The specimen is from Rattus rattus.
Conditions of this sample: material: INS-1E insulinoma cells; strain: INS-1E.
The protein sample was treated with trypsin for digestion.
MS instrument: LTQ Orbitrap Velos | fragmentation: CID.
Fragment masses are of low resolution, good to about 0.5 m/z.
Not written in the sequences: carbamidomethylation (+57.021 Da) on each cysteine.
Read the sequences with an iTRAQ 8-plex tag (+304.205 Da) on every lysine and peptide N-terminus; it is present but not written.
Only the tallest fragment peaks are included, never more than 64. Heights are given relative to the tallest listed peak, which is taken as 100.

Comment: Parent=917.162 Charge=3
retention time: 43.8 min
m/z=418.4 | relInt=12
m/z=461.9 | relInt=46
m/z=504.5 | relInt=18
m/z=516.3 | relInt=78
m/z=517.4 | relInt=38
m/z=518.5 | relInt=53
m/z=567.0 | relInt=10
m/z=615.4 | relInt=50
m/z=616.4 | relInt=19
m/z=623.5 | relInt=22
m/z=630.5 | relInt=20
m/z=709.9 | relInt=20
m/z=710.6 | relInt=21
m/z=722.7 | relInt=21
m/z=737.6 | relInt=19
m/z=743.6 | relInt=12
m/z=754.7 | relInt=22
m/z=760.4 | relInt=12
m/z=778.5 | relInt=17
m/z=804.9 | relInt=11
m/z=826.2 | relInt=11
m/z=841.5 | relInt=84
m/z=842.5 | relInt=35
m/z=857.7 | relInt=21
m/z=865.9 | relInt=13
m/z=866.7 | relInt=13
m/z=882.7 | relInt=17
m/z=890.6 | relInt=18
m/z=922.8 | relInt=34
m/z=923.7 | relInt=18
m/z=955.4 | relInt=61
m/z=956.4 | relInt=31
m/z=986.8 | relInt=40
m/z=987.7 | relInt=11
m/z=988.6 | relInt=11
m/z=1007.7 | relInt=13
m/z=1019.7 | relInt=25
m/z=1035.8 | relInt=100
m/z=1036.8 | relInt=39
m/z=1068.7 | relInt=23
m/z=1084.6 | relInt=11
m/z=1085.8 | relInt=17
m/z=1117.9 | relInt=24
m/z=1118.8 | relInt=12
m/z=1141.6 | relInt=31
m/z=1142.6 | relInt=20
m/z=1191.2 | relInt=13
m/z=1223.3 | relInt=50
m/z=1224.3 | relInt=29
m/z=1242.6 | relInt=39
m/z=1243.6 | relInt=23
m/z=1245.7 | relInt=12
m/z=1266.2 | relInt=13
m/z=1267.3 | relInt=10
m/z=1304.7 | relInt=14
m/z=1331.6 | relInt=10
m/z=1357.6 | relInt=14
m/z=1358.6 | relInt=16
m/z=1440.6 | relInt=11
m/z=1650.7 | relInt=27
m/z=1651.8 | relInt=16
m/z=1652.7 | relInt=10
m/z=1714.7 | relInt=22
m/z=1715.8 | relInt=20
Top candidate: KANIPIM(ox)DTGENPEVPFPR [confident, 99%]
Modifications: oxidation on M7
Molecular formula: C108[13C]14H197N31[15N]2O36S
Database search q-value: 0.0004
Source protein: V-type proton ATPase 116 kDa subunit a 1 (Atp6v0a1, P25286)
Protein positions: 74-92
Observed mass: 2748.464 Da
Stretches of unproven order: A2-N3, E11-N12, P13-E14, P16-R19
Explained peaks:
b(3) 2+	461.9
y(4)	516.3
b(4) 2+	518.5
b(5) 2+	567.0
y(5)	615.4
y(5) iso1	616.4
b(6) 2+	623.5
b(1)	737.6
b(8) 2+	754.7
b(9) 2+	804.9
y(7)	841.5
y(7) iso1	842.5
b(3)	922.8
b(3) iso1	923.7
y(8) or b(12) 2+	955.4
b(4)	1035.8
b(4) iso1	1036.8
y(9)	1084.6
b(15) 2+	1117.9
y(10)	1141.6
y(10) iso1	1142.6
y(11)	1242.6
y(11) iso1	1243.6
b(6)	1245.7
y(12)	1357.6
y(15)	1714.7
y(15) iso1	1715.8